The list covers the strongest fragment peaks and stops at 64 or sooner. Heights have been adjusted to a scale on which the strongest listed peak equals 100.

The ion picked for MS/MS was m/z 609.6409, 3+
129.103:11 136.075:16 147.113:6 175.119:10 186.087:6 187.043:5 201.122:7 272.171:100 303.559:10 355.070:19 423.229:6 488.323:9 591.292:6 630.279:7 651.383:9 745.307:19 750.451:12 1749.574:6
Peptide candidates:
* KFLVYVANFDENDPR (secure, 99%)
Mods: none; Share of listed intensity explained: 71%; Backbone bonds with an ion: 7 of 14; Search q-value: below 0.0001; From protein: Rab GDP dissociation inhibitor beta (GDI2, P50397); Protein positions: 142-156; Observed mass: 1825.901 Da
Explained peaks:
m/z 136.08: imm(Y)
m/z 175.12: y1
m/z 186.09: internal AN
m/z 272.17: y2
m/z 488.32: b4
m/z 630.28: y5
m/z 651.38: b5
m/z 745.31: y6
m/z 750.45: b6

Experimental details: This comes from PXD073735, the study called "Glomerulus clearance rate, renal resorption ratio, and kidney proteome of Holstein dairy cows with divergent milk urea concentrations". Material from Bos taurus was analysed. The sample: strain: German Holstein; material: kidney cortex and medulla; medium: total mixed ration, 15% crude protein. The digesting enzyme was trypsin. The peptides were measured on Q Exactive HF.